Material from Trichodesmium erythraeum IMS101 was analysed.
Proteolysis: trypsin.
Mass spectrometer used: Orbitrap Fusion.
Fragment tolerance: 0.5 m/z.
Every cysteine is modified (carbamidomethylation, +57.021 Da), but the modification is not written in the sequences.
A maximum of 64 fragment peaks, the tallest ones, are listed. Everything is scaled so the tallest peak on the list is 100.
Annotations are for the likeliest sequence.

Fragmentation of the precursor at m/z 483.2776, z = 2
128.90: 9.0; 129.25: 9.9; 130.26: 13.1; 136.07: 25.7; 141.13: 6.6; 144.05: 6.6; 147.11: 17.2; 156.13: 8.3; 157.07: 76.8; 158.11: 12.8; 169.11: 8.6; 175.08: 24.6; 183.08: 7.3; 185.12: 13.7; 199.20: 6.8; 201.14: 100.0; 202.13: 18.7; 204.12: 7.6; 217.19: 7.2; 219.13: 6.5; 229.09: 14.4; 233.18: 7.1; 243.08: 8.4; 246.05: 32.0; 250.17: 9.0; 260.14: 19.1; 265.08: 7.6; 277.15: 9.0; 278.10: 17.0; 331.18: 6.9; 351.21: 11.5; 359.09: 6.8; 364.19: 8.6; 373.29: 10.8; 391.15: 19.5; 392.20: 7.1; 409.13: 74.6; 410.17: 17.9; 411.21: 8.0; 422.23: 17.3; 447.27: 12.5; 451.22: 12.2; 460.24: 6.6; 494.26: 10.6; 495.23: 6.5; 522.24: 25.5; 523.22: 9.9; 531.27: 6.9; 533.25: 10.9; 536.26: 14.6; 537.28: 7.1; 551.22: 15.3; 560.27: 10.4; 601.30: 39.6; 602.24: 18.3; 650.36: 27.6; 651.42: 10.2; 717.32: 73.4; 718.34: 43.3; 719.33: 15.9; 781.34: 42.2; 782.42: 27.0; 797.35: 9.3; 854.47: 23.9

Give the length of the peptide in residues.
8 residues long.

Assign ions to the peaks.
y1 +K (147.11) | y2 +I (260.14) | y3 +I (373.29) | y4 +Y (536.26) | y5 +N (650.36) | y6 +M (781.34) | y6²⁺ (391.15) | b2 +AL (185.12) | y2-NH3 (243.08) | a2 (157.07) | Y immonium (136.07) | y5 M+1 (651.42) | y6 M+1 (782.42)

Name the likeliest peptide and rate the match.
ALMNYIIK, high